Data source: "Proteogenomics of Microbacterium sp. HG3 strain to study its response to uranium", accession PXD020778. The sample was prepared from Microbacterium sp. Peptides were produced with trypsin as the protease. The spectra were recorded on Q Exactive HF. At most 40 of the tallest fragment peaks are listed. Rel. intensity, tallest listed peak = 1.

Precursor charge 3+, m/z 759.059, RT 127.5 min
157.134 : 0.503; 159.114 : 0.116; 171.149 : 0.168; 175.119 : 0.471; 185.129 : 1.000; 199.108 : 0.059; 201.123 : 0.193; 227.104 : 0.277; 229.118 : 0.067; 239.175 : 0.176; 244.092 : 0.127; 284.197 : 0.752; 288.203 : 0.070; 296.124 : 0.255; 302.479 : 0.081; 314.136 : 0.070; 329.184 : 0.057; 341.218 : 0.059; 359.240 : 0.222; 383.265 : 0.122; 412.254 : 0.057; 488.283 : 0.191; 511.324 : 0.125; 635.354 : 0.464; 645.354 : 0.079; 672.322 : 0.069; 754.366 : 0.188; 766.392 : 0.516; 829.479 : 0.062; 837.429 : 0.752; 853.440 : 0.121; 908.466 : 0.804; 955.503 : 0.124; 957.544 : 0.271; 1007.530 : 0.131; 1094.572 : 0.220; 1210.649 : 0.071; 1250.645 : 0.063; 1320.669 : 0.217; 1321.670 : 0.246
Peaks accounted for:
m/z 175.119: y1 +R
m/z 288.203: y2 +I
m/z 359.240: y3 +A
m/z 488.283: y4 +E
m/z 635.354: y5 +F
m/z 766.392: y6 +M
m/z 837.429: y7 +A
m/z 908.466: y8 +A
m/z 1007.530: y9 +V
m/z 1094.572: y10 +S
m/z 1320.669: y12 +PE
m/z 185.129: b2 +AL
m/z 284.197: b3 +V
m/z 383.265: b4 +V
m/z 511.324: b6 +GA
m/z 955.503: b10
m/z 157.134: a2
m/z 199.108: int PE-CO
m/z 201.123: int DL-CO
m/z 227.104: int PE
m/z 229.118: int DL
m/z 244.092: int GAD
m/z 296.124: int TDP-H2O
m/z 314.136: int TDP
m/z 329.184: int SVAA
m/z 1321.670: y12 M+1
What it could be:
- ALVVGADLTDPESVAAMFEAIR: very strong
Modifications: none
Theoretical neutral mass: 2274.1566 Da
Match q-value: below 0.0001
Precursor neutral mass: 2274.155 Da
Residues whose order the peaks leave open: A1-L2, G5-A6, D7-D10, P11-E12